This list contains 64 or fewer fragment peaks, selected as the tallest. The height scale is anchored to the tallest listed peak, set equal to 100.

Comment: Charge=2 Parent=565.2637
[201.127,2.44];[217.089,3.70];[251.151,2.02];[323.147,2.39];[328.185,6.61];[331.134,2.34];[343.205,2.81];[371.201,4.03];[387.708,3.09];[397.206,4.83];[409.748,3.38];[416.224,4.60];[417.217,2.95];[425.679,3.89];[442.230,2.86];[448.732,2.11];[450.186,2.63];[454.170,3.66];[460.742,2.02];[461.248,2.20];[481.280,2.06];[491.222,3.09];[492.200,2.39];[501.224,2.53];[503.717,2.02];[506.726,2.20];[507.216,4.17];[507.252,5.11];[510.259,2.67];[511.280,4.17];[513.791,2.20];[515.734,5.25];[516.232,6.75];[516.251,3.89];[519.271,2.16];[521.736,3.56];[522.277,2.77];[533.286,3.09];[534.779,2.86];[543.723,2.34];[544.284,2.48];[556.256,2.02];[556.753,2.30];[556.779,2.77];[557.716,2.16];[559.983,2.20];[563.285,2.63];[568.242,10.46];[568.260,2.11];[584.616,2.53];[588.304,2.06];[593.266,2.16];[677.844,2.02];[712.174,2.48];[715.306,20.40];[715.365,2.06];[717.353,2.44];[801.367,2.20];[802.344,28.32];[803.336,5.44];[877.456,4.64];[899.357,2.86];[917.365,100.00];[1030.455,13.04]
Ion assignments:
568.242 → y5
715.306 → y6
802.344 → y7
917.365 → y8
1030.455 → y9
515.734 → y9²⁺
328.185 → b3
899.357 → y8-H2O
450.186 → y8-H2O²⁺
506.726 → y9-H2O²⁺
507.216 → y9-NH3²⁺
397.206 → b4-H2O
544.284 → b5-H2O
556.256 → prec-H2O²⁺
556.753 → prec-NH3²⁺
516.232 → y9²⁺ 13C
ID: VLDSFSNGM(diox)K
Conf.: fairly high, 85%
Not ruled out: n/a
Mods: dioxidation on M9
Molecular formula: C47H76N12O18S
Precursor error: +0.6 ppm
Share of listed intensity explained: 61%
Backbone bonds with an ion: 5 of 9
From protein: Hemoglobin subunit beta (HBB, P02070)
Position in protein: 66-75
Neutral mass: 1128.513 Da

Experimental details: The sample material stems from Bos taurus. Recorded for this sample: material: feces; setting: rewilded free-ranging herd, forest and coastal foraging; extract: microbial cell protein, in-gel tryptic digest. Digestion: trypsin. Analysis was carried out on timsTOF Pro.